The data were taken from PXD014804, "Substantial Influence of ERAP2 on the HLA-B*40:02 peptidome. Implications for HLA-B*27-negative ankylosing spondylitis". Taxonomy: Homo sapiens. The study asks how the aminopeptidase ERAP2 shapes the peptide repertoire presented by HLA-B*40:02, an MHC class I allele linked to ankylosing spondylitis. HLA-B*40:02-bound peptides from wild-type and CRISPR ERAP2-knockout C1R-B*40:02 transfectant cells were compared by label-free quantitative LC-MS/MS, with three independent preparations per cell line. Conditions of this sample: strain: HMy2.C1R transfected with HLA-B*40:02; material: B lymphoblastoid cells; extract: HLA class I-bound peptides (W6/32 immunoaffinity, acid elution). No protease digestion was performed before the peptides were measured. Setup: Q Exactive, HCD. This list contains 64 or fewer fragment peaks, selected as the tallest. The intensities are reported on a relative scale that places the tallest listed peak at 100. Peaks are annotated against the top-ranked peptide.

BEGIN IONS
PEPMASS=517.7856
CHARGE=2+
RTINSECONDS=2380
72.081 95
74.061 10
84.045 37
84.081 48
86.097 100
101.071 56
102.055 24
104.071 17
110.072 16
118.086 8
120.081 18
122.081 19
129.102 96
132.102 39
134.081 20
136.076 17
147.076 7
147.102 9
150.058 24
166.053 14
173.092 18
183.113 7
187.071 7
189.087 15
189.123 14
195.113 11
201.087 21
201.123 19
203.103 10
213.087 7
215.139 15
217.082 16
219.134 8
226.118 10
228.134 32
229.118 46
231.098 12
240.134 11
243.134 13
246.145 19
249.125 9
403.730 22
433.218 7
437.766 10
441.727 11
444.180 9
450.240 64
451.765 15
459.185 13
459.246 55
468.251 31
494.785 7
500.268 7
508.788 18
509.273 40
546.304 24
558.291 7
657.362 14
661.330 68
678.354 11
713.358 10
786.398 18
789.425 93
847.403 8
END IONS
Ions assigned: 118.086 = y1, 246.145 = y2, 433.218 = b3, 546.304 = b4, 661.330 = b5, 789.425 = b6, 459.246 = b7 2+, 228.134 = y2-H2O, 229.118 = y2-NH3, 450.240 = b7-H2O 2+, 509.273 = prec-NH3 2+, 72.081 = imm(V), 84.045 = imm(E-H2O), 84.081 = imm(K-NH3), 86.097 = imm(L/I), 101.071 = imm(Q), 102.055 = imm(E), 120.081 = imm(F)
Proposed sequence: REFIDKQV 65%; alternatively REFLDKQV 35%
I/L variants: identical fragment masses.